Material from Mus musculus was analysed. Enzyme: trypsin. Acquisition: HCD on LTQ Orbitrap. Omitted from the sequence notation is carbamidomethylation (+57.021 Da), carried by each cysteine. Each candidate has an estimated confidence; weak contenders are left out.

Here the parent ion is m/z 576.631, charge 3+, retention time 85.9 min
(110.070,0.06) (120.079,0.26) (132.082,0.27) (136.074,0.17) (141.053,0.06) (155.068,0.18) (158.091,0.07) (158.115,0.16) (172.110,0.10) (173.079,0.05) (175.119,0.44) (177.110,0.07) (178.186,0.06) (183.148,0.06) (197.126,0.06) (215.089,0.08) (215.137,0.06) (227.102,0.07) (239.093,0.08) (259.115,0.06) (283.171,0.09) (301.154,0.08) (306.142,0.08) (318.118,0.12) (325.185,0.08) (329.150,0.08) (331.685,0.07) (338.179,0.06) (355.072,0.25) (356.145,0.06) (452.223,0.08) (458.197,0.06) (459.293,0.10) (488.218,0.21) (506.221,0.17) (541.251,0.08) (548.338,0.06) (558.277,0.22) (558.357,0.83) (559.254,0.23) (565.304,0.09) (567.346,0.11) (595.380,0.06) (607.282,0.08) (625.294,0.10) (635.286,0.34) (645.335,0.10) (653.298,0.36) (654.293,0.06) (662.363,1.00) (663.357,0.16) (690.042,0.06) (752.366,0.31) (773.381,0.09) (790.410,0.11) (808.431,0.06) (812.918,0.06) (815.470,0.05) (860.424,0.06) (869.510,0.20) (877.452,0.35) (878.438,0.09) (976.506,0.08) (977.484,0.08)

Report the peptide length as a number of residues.
It has 15 residues.

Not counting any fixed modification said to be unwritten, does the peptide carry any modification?
Yes. Reportable: dimethylation on the N-terminus.

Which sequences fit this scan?
[Dimethyl]-MSTGTFVVSQPLNYR
Certainty: 90%
Competing matches: -

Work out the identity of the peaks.
120.079 (imm. F), 132.082 (a1), 136.074 (imm. Y), 158.091 (y1-NH3), 175.119 (y1), 306.142 (GTF internal), 325.185 (PLN internal), 331.685 (y5^2), 338.179 (y2), 452.223 (y3), 488.218 (b5-H2O), 506.221 (b5), 565.304 (y4), 635.286 (b6-H2O), 645.335 (y5-NH3), 653.298 (b6), 662.363 (y5), 752.366 (b7), 773.381 (y6-NH3), 790.410 (y6), 860.424 (y7-NH3), 877.452 (y7), 976.506 (y8)

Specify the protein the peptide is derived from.
4-trimethylaminobutyraldehyde dehydrogenase (Aldh9a1, Q9JLJ2), residues 1 to 15.

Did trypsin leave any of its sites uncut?
No missed cleavages.